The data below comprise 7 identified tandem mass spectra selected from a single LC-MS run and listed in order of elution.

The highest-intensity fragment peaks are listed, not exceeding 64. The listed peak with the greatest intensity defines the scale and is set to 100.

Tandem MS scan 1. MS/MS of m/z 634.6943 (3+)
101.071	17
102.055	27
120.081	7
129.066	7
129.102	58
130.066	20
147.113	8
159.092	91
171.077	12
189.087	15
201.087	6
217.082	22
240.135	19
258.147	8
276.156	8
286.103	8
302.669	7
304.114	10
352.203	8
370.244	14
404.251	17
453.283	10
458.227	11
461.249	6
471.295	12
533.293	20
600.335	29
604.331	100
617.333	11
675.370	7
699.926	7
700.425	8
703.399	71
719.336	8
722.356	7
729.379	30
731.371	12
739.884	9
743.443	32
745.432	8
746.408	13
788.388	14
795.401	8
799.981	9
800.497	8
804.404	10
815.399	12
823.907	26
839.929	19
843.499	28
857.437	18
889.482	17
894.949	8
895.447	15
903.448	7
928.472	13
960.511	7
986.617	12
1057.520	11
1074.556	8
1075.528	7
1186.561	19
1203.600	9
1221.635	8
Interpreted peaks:
102.055 imm(E)
129.102 y1-H2O
147.113 y1
189.087 a2
217.082 b2
286.103 b3-H2O
304.114 b3
617.333 y5
699.926 y12^2
700.425 y12^2 13C
743.443 y13^2
745.432 y6
799.981 y14^2
843.499 y15^2
986.617 y8
Candidate peptides:
1. TDSLSAELVLKKPMEIK 95%
Source protein: ATP-dependent Clp protease ATP-binding subunit ClpX (clpX, F0RD58); Measured neutral mass: 1901.061 Da

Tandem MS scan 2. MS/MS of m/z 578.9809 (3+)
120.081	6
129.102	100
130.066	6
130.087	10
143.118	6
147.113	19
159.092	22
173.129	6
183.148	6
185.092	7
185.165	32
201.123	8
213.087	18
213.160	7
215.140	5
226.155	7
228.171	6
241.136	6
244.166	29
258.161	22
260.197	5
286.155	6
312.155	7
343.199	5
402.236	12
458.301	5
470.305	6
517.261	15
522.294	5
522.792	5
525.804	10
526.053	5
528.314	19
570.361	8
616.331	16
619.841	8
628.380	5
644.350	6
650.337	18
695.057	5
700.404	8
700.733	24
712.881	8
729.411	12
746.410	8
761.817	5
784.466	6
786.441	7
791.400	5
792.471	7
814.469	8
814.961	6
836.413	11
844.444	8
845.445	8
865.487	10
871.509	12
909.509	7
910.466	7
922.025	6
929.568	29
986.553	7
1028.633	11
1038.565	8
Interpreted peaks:
129.102 y1-H2O
130.087 y1-NH3
147.113 y1
159.092 imm(W)
470.305 b4
650.337 y6
746.410 y13^2
786.441 b7
836.413 y7
Candidate peptides:
1. DKILTTNLWSSELSK 90%
Source protein: UDP-glucose 6-dehydrogenase (Celly_1354, F0RHE0); Measured neutral mass: 1733.921 Da

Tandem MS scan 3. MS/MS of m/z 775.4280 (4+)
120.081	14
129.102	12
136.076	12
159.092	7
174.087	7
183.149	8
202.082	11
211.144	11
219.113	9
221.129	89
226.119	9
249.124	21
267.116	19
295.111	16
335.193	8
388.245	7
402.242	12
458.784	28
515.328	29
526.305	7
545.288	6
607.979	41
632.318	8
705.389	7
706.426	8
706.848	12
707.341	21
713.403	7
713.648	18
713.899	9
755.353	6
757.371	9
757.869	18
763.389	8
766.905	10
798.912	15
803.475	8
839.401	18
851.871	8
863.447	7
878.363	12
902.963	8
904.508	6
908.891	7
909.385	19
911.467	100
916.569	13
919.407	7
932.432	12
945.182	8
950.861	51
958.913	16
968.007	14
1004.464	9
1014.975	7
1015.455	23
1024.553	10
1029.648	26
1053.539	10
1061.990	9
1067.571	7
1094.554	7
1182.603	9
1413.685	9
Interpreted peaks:
120.081 imm(F)
129.102 y1-H2O
136.076 imm(Y)
159.092 y3-H2O^2
183.149 internal PL-CO
211.144 internal PL
221.129 a2
226.119 internal PQ
249.124 b2
335.193 y3
526.305 b9^2
607.979 y16^3
763.389 y13^2
798.912 y14^2
902.963 y16-NH3^2
904.508 y8
911.467 y16^2
950.861 y25^3
968.007 y17^2
1024.553 y18^2
1067.571 y9
1182.603 y10
Candidate peptides:
1. TFPLIKDHVLLPQATELDYAKQEITSK 90%
Source protein: HipA-like kinase domain-containing protein (Celly_1109, F0RFJ0); Measured neutral mass: 3097.683 Da

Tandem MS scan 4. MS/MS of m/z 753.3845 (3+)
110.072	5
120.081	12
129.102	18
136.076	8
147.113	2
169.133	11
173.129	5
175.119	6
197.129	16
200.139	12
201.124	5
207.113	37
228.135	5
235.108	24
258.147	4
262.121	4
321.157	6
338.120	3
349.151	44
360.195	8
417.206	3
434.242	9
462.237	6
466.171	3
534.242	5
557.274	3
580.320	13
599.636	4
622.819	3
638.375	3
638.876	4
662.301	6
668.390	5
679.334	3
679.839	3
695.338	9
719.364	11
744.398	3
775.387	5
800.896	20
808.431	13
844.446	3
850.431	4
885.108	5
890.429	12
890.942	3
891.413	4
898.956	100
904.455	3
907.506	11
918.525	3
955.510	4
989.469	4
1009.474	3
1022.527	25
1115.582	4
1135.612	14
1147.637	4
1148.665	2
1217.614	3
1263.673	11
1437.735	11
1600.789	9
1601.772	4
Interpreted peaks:
120.081 imm(F)
136.076 imm(Y)
169.133 internal PV-CO
175.119 y1
197.129 internal PV
200.139 internal NI-CO
207.113 a2
228.135 internal NI
235.108 b2
262.121 internal FN
321.157 a3
338.120 internal YC[+71.0371]
349.151 b3
360.195 internal PVY
434.242 a4
462.237 b4
534.242 internal PVYC[+71.0371]
580.320 y4
662.301 internal PVYC[+71.0371]Q
719.364 y11^2
775.387 internal PVYC[+71.0371]QI
800.896 y12^2
808.431 y6
850.431 y13^2
898.956 y14^2
907.506 y7
955.510 y15^2
1022.527 y8
1135.612 y9
1263.673 y10
1437.735 y11
1600.789 y12
Candidate peptides:
1. SFNIPVYC[+71.0371]QIDVLDYNKR 90%
Source protein: Saccharopine dehydrogenase [NAD(+), L-lysine-forming] (Celly_2261, F0RFV6); Measured neutral mass: 2257.132 Da

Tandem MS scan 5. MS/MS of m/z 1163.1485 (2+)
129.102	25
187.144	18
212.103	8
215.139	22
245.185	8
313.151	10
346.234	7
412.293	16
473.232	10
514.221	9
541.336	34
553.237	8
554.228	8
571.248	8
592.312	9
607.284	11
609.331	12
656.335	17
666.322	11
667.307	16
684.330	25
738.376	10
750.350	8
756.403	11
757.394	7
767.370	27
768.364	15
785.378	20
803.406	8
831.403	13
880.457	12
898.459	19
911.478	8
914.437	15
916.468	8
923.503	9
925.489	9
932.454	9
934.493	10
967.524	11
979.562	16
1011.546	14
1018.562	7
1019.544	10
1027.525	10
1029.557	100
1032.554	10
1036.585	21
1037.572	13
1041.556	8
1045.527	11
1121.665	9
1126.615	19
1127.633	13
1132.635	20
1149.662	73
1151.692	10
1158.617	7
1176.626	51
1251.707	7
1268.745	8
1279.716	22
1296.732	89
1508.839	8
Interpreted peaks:
187.144 internal IT-CO
212.103 internal PN
215.139 internal IT
245.185 y2
313.151 internal PNT
346.234 y3
412.293 b4
541.336 b5
923.503 b9
1011.546 y11-H2O
1018.562 b10-H2O
1019.544 b10-NH3
1029.557 y11
1032.554 b21-NH3^2
1036.585 b10
1121.665 a11
1132.635 b11-NH3
1149.662 b11
1158.617 y12-H2O
1176.626 y12
1268.745 a12
1279.716 b12-NH3
1296.732 b12
Candidate peptides:
1. GIKIEPNGNLIFPNTGGSGITLL 90%
Source protein: Dipeptide epimerase (Celly_2500, F0RI36); Measured neutral mass: 2324.282 Da

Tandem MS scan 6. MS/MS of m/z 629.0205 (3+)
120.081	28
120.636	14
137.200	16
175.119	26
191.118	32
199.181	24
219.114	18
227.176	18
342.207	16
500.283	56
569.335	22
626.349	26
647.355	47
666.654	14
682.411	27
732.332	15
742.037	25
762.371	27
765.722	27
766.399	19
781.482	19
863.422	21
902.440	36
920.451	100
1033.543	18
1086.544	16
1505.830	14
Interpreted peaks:
120.081 imm(F)
175.119 y1
199.181 a2
227.176 b2
342.207 b3
500.283 y4
647.355 y5
682.411 b7
762.371 y6
781.482 b8
863.422 y7
902.440 y8-H2O
920.451 y8
1033.543 y9
1086.544 y10-H2O
Candidate peptides:
1. LLDIAGVVALGTDFPVER 99%
Source protein: Amidohydrolase 3 (Celly_2288, F0RGB7); Measured neutral mass: 1884.040 Da

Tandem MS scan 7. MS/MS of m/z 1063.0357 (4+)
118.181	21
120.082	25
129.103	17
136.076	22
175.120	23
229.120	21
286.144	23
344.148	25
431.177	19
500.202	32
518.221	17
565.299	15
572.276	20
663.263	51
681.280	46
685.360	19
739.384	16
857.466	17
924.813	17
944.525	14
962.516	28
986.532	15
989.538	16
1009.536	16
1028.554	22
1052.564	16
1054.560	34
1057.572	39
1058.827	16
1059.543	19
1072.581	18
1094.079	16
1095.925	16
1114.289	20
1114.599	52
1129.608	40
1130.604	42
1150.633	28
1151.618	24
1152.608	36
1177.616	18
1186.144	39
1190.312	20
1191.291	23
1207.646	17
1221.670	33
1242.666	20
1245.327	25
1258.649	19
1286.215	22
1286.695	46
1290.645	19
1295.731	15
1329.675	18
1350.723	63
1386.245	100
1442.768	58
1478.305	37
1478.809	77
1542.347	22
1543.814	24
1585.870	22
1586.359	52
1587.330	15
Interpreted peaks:
120.082 imm(F)
136.076 imm(Y)
175.120 y1
229.120 b2
286.144 internal IDG
344.148 b3
431.177 b4
500.202 b5-H2O
518.221 b5
565.299 y9^2
663.263 b6-H2O
681.280 b6
857.466 y6
944.525 y7
1009.536 y27^3
1028.554 y28^3
1054.560 y8-H2O
1057.572 y29^3
1072.581 y8
1094.079 y18^2
1129.608 y9
1130.604 y9 13C
1150.633 y19^2
1152.608 y32^3
1177.616 y20-NH3^2
1186.144 y20^2
1190.312 y33^3
1221.670 y21^2
1258.649 y10
1329.675 y11
1350.723 y23^2
1386.245 y24^2
1442.768 y25^2
1478.305 y26^2
1478.809 y26^2 13C
1542.347 y28^2
Candidate peptides:
1. LDDSSYIDGLSGAALAEEAALQARLELFAEGQSYFIMKR 90%
Source protein: RagB/SusD domain-containing protein (Celly_0666, F0RB99); Measured neutral mass: 4248.114 Da

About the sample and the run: The study's record names Cellulophaga lytica and Pseudosulfitobacter pseudonitzschiae. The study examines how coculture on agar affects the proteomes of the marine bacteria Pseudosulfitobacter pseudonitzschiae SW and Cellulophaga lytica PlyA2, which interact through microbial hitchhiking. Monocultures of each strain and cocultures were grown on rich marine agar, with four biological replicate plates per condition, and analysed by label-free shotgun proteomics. Sample conditions: material: cells from agar colonies; medium: RMAR agar (1.2% agar). Digestion protease: trypsin. Spectra were recorded on Orbitrap Exploris 480 using HCD fragmentation.